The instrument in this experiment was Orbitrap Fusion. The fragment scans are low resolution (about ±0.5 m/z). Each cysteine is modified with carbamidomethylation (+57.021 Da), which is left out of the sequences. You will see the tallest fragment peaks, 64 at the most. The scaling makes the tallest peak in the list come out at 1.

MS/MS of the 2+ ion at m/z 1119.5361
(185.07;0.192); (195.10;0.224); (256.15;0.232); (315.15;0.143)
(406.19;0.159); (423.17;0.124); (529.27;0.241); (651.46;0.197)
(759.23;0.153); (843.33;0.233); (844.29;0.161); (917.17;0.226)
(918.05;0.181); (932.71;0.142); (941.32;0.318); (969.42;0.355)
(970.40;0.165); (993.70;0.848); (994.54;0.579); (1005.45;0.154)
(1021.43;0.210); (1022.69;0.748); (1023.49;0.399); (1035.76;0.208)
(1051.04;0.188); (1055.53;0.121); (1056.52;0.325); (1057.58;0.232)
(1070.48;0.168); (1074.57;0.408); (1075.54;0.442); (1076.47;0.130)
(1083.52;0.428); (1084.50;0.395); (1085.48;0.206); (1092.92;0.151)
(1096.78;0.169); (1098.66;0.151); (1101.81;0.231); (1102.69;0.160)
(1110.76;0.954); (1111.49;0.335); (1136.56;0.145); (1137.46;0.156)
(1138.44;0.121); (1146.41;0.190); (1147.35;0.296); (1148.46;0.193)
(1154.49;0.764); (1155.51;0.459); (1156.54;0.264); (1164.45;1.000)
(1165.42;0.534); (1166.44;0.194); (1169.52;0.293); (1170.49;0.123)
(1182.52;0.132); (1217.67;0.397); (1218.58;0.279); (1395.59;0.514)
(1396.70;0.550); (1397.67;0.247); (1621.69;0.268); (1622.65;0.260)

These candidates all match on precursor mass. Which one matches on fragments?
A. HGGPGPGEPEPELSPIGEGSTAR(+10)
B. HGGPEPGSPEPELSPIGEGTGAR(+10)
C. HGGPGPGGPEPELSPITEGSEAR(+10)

Answer: C

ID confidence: 99%
Matched peaks: y1 (185.07); y2 (256.15); y5 (529.27); y7 (759.23); y9 (969.42); y10 (1056.52); y11 (1169.52); y13 (1395.59); y15 (1621.69); y18(2+) (917.17); y21(2+) (1022.69); y22(2+) (1051.04); b2 (195.10); b5 (406.19); b10 (843.33); b13 (1182.52); b13-H2O (1164.45); p-H2O(2+) (1110.76); p-NH3(2+) (1111.49); b10+i (844.29); y9+i (970.40); y10+i (1057.58); b13-H2O+i (1165.42); y11+i (1170.49); y13+i (1396.70); y15+i (1622.65)